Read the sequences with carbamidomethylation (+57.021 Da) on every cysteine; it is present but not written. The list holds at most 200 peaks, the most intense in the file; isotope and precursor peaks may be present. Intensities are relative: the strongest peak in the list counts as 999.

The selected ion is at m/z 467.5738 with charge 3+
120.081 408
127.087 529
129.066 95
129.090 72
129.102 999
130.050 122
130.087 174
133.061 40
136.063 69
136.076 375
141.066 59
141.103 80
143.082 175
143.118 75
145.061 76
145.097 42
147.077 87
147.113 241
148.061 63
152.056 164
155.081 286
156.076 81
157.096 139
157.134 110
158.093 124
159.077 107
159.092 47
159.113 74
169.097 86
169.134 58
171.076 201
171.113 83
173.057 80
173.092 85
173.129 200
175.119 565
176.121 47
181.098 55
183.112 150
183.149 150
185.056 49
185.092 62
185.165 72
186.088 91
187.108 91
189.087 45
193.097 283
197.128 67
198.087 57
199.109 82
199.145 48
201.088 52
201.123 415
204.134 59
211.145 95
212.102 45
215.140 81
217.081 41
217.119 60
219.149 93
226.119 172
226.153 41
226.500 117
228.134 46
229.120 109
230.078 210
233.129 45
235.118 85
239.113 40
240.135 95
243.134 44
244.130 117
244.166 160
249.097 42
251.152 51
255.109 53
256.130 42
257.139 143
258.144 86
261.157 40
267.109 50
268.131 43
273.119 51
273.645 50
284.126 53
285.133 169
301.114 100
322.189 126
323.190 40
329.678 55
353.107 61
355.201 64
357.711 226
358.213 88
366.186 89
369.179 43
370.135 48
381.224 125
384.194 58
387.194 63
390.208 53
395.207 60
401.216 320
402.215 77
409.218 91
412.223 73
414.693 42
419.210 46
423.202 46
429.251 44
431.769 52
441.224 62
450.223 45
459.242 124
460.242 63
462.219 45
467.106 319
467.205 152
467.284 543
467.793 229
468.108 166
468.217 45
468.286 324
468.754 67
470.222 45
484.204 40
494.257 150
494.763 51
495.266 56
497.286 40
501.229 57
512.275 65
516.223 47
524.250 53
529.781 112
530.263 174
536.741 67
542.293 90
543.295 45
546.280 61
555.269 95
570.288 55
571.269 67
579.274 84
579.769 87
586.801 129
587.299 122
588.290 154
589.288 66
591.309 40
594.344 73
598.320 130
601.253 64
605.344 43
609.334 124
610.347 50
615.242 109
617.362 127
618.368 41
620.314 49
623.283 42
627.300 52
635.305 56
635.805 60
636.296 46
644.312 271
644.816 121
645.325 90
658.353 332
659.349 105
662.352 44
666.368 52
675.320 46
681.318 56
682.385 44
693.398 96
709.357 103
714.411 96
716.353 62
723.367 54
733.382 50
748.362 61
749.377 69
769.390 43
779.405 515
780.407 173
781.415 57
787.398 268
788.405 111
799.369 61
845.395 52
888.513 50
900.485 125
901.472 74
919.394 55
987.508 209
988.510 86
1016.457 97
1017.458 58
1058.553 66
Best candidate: LDNASLEKEPER (secure, 99%)
Modifications: none
Elemental formula: C58H97N17O23
Monoisotopic mass: 1399.6943 Da
Precursor mass error: +3.7 ppm
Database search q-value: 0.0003
From protein: methionine--tRNA ligase (MES1, A0ABP0BRX2)
Residues: 482-493
Stretches of unproven order: P10-E11
Assigned peaks: 175.12 (y1) | 201.12 (a2) | 658.35 (y5) | 401.22 (y3) | 644.31 (y11^2) | 787.40 (y6) | 987.51 (y8) | 530.26 (y4) | 494.26 (y8^2) | 586.80 (y10^2) | 900.49 (y7) | 158.09 (y1-NH3) | 587.30 (y10^2+i) | 644.82 (y11^2+i) | 529.78 (y9^2) | 788.41 (y6+i) | 229.12 (b2) | 301.11 (internal DNA) | 988.51 (y8+i) | 1058.55 (y9) | 355.20 (internal KEP) | 635.81 (y11-NH3^2) | 384.19 (y3-NH3) | 501.23 (b5) | 495.27 (y8^2+2i) | 635.31 (y11-H2O^2) | 329.68 (y5^2) | 255.11 (internal NAS-H2O) | 494.76 (y8^2+i) | 273.12 (internal NAS) | 176.12 (y1+i) | 769.39 (y6-H2O) | 484.20 (b5-NH3)

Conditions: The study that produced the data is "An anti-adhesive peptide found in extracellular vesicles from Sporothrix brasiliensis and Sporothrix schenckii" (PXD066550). The sample analysed here came from Sporothrix sp. Peptides were produced with trypsin as the protease. Instrument = Orbitrap Exploris 480; fragmentation = HCD.